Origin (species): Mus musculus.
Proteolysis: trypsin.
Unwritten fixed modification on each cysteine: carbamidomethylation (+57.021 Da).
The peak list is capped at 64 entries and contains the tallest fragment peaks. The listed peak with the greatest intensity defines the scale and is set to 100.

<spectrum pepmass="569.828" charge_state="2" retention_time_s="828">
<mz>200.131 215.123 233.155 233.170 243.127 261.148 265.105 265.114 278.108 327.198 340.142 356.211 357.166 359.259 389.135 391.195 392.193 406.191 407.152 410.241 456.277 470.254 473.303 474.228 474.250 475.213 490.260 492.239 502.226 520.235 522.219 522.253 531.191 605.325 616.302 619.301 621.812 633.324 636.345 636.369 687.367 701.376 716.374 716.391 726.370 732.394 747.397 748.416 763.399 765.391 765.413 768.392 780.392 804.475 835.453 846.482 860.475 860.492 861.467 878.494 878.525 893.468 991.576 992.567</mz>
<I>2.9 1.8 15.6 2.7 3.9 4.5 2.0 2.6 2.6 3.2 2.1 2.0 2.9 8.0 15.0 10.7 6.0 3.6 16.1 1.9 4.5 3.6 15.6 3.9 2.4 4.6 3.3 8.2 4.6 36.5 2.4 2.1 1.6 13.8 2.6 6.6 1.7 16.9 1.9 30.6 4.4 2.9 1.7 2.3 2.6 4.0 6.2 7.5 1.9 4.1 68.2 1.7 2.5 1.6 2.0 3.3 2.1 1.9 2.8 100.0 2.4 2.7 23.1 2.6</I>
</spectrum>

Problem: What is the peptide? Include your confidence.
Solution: FLIEYNLVK
Match probability: 0.99
Other possibilities: n/a

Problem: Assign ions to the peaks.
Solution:
  359.259 y3
  473.303 y4
  636.369 y5
  765.413 y6
  878.494 y7
  991.576 y8
  780.392 b6
  893.468 b7
  456.277 y4-NH3
  747.397 y6-H2O
  860.492 y7-H2O
  861.467 y7-NH3
  327.198 internal NLV
  391.195 internal YNL
  407.152 internal EYN
  490.260 internal YNLV
  520.235 internal IEYN